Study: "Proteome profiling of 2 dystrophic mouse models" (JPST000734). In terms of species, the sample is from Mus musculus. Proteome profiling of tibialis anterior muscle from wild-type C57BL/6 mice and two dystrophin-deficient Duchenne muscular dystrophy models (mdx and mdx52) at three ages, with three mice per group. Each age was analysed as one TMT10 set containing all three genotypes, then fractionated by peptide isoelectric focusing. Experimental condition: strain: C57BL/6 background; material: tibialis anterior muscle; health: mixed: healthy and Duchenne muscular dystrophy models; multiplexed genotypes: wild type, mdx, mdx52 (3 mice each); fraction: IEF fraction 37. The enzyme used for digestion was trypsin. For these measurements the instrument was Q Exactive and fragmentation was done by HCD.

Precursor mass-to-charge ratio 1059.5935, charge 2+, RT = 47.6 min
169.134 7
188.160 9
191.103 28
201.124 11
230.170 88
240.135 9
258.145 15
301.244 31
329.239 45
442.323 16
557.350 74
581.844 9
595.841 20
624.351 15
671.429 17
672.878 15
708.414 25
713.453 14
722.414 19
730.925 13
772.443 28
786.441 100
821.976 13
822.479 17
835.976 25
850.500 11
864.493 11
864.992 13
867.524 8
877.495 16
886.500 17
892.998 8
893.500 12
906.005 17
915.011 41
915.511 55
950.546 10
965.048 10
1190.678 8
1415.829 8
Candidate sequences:
1. (+229.16)-VLDRPGPPEGPVQVTGVTA - 99%
Molecular formula: C91[13C]4H157N24[15N]O29
Mass error: +1.9 ppm
Matched intensity: 77%
Source protein: Titin (Ttn, A2ASS6)
Residues: 25504-25522
Protein's organism: Mus musculus
Neutral mass: 2117.172 Da
Specificity: one end was not made by the enzyme
Marked peaks: y2 191.103 | internal VT 201.124 | cleaved tag 230.170 | internal VTG-H2O 240.135 | internal VTG 258.145 | a1 301.244 | b1 329.239 | b2 442.323 | b3 557.350 | b9++ 595.841 | b10++ 624.351 | b11++ 672.878 | b4 713.453 | b12++ 722.414 | b13++ 786.441 | b14++ 835.976 | b6-NH3 850.500 | b6 867.524 | b15-H2O++ 877.495 | b15++ 886.500 | b16-H2O++ 906.005 | b16++ 915.011 | b16++ iso1 915.511 | b9 1190.678